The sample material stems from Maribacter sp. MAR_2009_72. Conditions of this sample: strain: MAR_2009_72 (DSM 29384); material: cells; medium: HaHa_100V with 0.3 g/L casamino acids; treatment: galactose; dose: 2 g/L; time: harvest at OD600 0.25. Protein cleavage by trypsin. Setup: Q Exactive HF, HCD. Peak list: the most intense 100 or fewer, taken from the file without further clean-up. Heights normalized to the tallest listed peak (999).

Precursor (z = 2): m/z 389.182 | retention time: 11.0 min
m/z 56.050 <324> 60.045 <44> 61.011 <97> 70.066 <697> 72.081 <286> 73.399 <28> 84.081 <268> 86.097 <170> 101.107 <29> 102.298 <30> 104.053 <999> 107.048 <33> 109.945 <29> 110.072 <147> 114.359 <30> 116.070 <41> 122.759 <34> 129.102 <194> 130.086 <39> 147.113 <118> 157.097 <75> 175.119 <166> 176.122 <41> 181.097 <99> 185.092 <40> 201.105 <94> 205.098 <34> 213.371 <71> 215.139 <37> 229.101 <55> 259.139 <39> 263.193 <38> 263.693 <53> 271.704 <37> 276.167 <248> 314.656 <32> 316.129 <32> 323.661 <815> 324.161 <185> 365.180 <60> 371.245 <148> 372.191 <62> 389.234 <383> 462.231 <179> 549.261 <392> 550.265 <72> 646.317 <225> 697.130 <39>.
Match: MPSGETR (99%)
Elemental formula: C30H52N10O12S
Bond coverage: 5 of 6
Order not fixed by the main ion series: G4-E5
Peak identities: 104.053 immonium M, 323.661 y6++, 70.066 immonium P, 549.261 y5, 276.167 y2, 646.317 y6, 324.161 y6++ M+1, 462.231 y4, 175.119 y1, 201.105 a2, 157.097 internal PS-CO, 550.265 y5 M+1, 229.101 b2, 60.045 immonium S, 176.122 y1 M+1, 185.092 internal PS, 259.139 y2-NH3, 314.656 y6-H2O++, 316.129 b3